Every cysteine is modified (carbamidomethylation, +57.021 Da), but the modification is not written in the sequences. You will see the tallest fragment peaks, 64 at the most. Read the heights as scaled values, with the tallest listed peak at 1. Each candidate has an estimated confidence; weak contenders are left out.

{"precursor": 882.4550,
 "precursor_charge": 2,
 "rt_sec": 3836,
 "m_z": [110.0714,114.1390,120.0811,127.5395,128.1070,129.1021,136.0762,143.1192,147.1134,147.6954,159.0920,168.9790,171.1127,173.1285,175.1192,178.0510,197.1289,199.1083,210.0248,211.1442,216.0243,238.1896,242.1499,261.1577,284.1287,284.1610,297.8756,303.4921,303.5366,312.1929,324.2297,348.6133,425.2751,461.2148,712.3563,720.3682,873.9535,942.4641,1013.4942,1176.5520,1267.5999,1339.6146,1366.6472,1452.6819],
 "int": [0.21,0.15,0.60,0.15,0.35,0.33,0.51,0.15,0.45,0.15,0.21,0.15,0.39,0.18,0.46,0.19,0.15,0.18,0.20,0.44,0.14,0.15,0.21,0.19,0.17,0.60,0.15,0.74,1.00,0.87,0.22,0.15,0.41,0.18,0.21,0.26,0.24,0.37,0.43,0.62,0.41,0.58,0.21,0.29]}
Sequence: TPLLYYATESW[+31.9898]FIK
ID confidence: 85%
PTMs: dioxidation on W11 | Chemical formula: C86H122N16O24 | Monoisotopic mass: 1762.8818 Da | Mass error: +7.7 ppm | Share of listed intensity explained: 51% | Bonds covered: 8 of 13 | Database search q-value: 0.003 | Precursor neutral mass: 1762.895 Da | Order taken from the database: T1-P2, T8-E9, S10-I13
Annotation: 120.0811 = immonium F | 129.1021 = y1-H2O+ | 136.0762 = immonium Y | 147.1134 = y1+ | 159.0920 = immonium W | 171.1127 = a2+ | 199.1083 = b2+ | 211.1442 = int(PL) | 261.1577 = int(FI) | 312.1929 = b3+ | 324.2297 = int(PLL) | 425.2751 = b4+ | 712.3563 = y5+ | 942.4641 = y7+ | 1013.4942 = y8+ | 1176.5520 = y9+ | 1339.6146 = y10+ | 1452.6819 = y11+

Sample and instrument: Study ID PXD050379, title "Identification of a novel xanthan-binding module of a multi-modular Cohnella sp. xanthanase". Species sampled: Cohnella sp. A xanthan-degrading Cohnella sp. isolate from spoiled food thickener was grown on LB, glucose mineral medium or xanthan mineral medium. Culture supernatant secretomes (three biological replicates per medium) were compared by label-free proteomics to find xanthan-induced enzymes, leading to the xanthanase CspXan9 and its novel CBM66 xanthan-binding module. The sample: strain: 56 VKM B-36720; genome: JAZDQE000000000; material: culture supernatant (secretome); extract: in-gel tryptic digest. Digestion enzyme: trypsin. The mass spectrometer used was Q Exactive HF, with HCD as the fragmentation method.